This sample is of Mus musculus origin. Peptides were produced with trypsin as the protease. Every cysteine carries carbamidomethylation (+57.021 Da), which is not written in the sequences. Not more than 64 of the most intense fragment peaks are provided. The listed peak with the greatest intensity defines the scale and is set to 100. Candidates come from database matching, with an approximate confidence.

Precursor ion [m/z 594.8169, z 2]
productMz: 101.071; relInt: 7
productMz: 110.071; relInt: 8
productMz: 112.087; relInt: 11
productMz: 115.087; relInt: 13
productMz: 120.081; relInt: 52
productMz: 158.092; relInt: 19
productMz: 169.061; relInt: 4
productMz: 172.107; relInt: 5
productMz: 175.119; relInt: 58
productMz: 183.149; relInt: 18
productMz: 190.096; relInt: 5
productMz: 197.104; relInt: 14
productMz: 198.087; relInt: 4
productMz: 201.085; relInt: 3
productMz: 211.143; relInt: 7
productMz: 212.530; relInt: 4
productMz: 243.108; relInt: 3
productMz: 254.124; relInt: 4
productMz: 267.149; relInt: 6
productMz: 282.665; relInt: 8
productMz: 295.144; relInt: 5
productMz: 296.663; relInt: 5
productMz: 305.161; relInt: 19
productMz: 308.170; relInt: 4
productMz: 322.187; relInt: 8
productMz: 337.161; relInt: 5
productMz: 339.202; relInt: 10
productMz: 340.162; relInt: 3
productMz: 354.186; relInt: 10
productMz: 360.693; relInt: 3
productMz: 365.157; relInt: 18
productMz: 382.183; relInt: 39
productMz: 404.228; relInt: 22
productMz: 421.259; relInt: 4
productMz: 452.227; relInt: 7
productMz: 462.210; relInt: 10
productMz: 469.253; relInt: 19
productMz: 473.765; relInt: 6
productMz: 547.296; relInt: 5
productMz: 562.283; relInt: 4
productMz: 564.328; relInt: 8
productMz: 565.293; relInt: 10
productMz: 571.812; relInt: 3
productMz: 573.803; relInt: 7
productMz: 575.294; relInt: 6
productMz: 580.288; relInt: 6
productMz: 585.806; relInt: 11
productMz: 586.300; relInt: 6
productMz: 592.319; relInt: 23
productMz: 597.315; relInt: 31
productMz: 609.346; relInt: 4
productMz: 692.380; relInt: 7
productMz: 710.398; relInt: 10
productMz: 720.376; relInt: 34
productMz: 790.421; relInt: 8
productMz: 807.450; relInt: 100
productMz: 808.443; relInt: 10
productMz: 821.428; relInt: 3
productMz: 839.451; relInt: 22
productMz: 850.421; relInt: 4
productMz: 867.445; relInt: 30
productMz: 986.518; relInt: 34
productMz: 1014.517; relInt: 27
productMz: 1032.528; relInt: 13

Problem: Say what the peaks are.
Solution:
- y1, 175.119
- y2, 322.187
- y3, 469.253
- y4, 597.315
- y5, 710.398
- y6, 807.450
- y6²⁺, 404.228
- b2, 169.061
- b4, 382.183
- b6, 592.319
- b6²⁺, 296.663
- b7, 720.376
- b7²⁺, 360.693
- b8, 867.445
- b9, 1014.517
- y1-NH3, 158.092
- y2-NH3, 305.161
- y3-NH3, 452.227
- y4-NH3, 580.288
- y6-NH3, 790.421
- y7-NH3²⁺, 473.765
- b4-NH3, 365.157
- b5-NH3, 462.210
- b6-NH3, 575.294
- b8-NH3, 850.421
- a3, 198.087
- a4, 354.186
- a6, 564.328
- a7, 692.380
- a8, 839.451
- a9, 986.518
- prec-H2O²⁺, 585.806
- prec-NH3²⁺, 586.300
- int PI-CO, 183.149
- int PI, 211.143
- int FF-CO, 267.149
- int FF, 295.144
- int PIQ, 339.202
- immonium Q, 101.071
- immonium R-NH3, 112.087
- immonium F, 120.081

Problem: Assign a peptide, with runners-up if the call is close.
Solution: (-17.03)-QGGRPIQFFR (prob. 0.99)

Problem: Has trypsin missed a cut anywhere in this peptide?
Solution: No.

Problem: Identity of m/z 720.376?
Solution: m/z 720.376 represents b7, namely the first 7 residues (QGGRPIQ), charge 1+.

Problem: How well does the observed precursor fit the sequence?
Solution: Expected m/z 594.8173; deviation -0.6 ppm.

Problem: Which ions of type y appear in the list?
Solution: y1, y2, y3, y4, y5 and y6.